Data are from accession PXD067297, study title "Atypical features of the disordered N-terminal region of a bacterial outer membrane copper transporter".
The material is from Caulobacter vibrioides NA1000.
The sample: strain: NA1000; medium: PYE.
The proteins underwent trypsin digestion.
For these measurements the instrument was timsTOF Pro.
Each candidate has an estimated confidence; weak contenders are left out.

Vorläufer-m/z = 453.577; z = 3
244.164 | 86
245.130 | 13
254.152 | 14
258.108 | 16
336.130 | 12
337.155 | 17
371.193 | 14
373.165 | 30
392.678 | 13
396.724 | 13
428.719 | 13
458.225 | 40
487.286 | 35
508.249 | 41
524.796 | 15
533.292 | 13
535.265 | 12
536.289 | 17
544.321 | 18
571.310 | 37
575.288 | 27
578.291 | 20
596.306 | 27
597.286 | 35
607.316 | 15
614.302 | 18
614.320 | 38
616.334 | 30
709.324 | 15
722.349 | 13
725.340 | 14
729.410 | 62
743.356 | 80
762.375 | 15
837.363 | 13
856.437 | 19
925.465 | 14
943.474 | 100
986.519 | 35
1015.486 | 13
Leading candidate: TASLEQIEKDPK (good, 90%)
Intensity explained: 28% | Backbone bonds with an ion: 5 of 11 | Precursor neutral mass: 1357.709 Da | Residues the ladder does not order: T1-L4, E5-Q6, K9-D10, P11-K12
Ion assignments: 244.164 y2 | 487.286 y4 | 616.334 y5 | 729.410 y6 | 986.519 y8 | 371.193 int(LEQ) | 458.225 int(SLEQ)